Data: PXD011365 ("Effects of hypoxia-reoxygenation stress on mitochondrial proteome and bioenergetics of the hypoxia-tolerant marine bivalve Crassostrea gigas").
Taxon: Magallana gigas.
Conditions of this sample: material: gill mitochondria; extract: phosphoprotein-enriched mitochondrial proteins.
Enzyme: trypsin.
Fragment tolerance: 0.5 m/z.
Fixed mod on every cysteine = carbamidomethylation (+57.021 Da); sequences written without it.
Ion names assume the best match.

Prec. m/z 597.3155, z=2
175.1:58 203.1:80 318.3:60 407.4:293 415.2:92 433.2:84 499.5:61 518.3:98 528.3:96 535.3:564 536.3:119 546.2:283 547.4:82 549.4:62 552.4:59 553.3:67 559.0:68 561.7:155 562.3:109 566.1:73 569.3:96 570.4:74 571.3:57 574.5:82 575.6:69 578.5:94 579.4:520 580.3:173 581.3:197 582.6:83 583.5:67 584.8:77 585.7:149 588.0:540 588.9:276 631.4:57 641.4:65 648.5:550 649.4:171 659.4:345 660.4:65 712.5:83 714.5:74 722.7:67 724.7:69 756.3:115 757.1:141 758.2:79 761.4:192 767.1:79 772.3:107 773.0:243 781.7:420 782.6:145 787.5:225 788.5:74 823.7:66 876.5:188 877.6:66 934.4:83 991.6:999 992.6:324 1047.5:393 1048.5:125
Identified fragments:
- 407.4: y3
- 535.3: y4
- 648.5: y5
- 761.4: y6
- 876.5: y7
- 991.6: y8
- 203.1: b2
- 318.3: b3
- 433.2: b4
- 546.2: b5
- 659.4: b6
- 787.5: b7
- 934.4: b8
- 1047.5: b9
- 415.2: b4-H2O
- 528.3: b5-H2O
- 641.4: b6-H2O
- 175.1: a2
- 518.3: y4-NH3 or a5
- 588.0: p-H2O++
- 536.3: y4 isotope
- 547.4: b5 isotope
- 649.4: y5 isotope
- 660.4: b6 isotope
- 788.5: b7 isotope
- 877.6: y7 isotope
- 992.6: y8 isotope
- 1048.5: b9 isotope
Candidates:
  AMDDLIQFLK [99%]
Modifications: none | Theoretical neutral mass: 1192.6162 Da | Precursor mass error: +0.2 ppm | Bonds covered: 8 of 9 | Order not shown by the fragments: A1-M2